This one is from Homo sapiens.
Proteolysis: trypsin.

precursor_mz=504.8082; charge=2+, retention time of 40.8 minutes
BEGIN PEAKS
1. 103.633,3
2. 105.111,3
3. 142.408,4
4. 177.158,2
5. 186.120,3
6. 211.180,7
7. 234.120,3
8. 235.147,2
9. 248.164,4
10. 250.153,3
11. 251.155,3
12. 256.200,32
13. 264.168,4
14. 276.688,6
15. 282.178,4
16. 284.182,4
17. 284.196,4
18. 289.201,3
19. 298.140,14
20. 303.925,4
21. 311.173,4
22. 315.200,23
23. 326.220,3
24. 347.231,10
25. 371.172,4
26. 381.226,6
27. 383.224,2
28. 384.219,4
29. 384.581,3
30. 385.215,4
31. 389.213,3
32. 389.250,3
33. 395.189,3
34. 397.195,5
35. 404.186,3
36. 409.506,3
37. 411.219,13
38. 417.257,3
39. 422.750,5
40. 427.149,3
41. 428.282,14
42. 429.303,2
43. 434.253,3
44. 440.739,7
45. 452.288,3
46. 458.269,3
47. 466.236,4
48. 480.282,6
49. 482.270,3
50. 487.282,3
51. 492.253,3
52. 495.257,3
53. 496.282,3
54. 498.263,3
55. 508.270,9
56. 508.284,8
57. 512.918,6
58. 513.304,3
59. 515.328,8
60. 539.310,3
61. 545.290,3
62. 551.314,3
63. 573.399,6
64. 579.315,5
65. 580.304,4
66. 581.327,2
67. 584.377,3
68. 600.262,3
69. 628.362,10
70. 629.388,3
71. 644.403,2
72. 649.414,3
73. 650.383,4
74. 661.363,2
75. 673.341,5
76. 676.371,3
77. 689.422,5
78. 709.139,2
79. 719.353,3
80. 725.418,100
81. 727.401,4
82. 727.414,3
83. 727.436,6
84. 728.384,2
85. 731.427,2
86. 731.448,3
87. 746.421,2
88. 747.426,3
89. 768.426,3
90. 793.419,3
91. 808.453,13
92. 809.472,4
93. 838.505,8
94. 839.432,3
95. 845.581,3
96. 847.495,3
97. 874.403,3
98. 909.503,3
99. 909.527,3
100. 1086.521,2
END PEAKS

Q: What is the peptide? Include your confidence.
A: [+57.0215]-LLPAELPAK (90%)

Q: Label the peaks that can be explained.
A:
725.418,y7
256.200,a2
315.200,y3
298.140,int PAE
428.282,y4
411.219,int LPAE
628.362,y6
838.505,y8
579.315,int PAELPA
284.196,b2
282.178,int LPA
539.310,y5-H2O
452.288,b4
581.327,b5

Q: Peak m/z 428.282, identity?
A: Ion y4 is the peak at m/z 428.282: the last 4 residues (LPAK), charge 1+.

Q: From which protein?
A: DNA-dependent protein kinase catalytic subunit (PRKDC, P78527), residues 2900 to 2908.

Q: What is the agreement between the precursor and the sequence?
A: Calculated m/z 504.8080 implies an error of +0.3 ppm.